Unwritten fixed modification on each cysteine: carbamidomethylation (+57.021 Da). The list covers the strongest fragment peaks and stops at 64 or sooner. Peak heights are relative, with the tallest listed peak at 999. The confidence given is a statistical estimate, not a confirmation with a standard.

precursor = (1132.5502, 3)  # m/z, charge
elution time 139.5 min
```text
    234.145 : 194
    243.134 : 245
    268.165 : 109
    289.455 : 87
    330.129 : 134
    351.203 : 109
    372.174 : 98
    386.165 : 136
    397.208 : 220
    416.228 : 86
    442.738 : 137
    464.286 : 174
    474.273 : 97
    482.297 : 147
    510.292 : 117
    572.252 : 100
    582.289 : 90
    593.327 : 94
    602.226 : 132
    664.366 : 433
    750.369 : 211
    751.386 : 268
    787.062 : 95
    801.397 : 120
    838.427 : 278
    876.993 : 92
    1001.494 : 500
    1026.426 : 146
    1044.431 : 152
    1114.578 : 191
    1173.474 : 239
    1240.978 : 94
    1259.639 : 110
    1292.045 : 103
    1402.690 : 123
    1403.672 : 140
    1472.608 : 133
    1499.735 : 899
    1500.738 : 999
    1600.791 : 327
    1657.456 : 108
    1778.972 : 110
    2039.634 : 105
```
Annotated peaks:
- 234.145: y2
- 397.208: y3
- 510.292: y4
- 664.366: y6
- 751.386: y7
- 838.427: y8
- 1001.494: y9
- 1114.578: y10
- 1402.690: y14
- 1499.735: y15
- 750.369: y15++
- 1600.791: y16
- 243.134: b2
- 372.174: b3
- 572.252: b5
- 1044.431: b9
- 1173.474: b10
- 1472.608: b13
- 1403.672: y27-H2O++
- 1026.426: b9-H2O
- 268.165: internal GPL
- 330.129: internal EEA
- 386.165: internal PGSGS
- 1500.738: y15 iso1
Possible sequences:
* LEEAEEDDLELEGPLLTPGSGSIYSSPGLYSK	99%
PTMs: none | Error: +2.8 ppm | Protein match: PH domain-containing protein (fermt2, A0A8C4EDD3) | Position in protein: 209-240 | Residues the ladder does not order: L1-E2, A4-E5, E6-L9, L11-G13, P14-L16, G19-S22, P27-G28, S31-K32

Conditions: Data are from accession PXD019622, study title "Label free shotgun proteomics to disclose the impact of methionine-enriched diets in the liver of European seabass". Sample species: Dicentrarchus labrax. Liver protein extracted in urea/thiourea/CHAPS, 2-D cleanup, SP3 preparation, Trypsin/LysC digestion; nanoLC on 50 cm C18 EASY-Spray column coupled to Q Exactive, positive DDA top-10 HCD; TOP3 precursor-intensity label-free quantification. The peptides come from proteins digested with trypsin. Mass spectrometer: Q Exactive.